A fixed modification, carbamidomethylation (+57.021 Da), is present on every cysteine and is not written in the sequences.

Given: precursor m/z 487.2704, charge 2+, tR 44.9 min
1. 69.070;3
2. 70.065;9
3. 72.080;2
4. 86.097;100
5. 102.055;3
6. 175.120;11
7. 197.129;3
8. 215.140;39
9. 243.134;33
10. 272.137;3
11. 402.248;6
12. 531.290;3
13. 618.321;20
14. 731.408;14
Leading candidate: IEISELNR (95%)
Formula: C41H72N12O15
Calculated monoisotopic mass: 972.5240 Da
Error: +2.3 ppm
Matched intensity: 93%
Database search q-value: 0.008
Observed mass: 972.526 Da
Assignments: y1 175.120 | y3 402.248 | y4 531.290 | y5 618.321 | y6 731.408 | b2 243.134 | y2-NH3 272.137 | a2 215.140 | immonium L/I 86.097 | immonium E 102.055

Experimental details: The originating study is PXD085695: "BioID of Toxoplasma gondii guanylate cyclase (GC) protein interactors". This sample is of Toxoplasma gondii RH origin. Conditions of this sample: strain: RH; material: tachyzoites (purified from human foreskin fibroblasts); treatment: biotin 160 µM; time: 18 h; medium: D10 medium on human foreskin fibroblasts; extract: streptavidin pull-down of biotinylated proteins, on-bead trypsin digest. The digestion used trypsin. What were the spectra measured on? Q Exactive.